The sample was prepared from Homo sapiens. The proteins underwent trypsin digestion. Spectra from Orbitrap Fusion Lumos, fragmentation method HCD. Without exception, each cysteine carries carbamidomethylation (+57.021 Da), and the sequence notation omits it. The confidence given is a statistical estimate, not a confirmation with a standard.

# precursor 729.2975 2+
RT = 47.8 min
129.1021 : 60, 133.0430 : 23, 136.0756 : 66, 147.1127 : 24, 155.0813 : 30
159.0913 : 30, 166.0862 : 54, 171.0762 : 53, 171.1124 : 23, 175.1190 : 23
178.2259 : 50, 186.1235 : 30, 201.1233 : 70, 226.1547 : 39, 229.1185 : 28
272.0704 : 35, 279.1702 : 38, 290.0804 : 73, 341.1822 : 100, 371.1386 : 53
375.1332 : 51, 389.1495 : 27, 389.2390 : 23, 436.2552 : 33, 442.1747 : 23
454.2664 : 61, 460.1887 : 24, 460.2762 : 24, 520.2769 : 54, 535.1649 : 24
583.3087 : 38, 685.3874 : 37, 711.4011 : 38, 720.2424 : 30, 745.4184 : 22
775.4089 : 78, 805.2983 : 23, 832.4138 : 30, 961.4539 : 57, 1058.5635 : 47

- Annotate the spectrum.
  166.0862 [y1] | 279.1702 [y2] | 290.0804 [b2] | 389.1495 [b3] | 460.1887 [b4] | 805.2983 [b7] | 272.0704 [b2-H2O] | 371.1386 [b3-H2O] | 442.1747 [b4-H2O] | 375.1332 [internal CVD] | 535.1649 [internal CCVD] | 133.0430 [imm. C(cam)]

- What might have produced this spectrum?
  1. ECVAQGCCVDLF: 0.99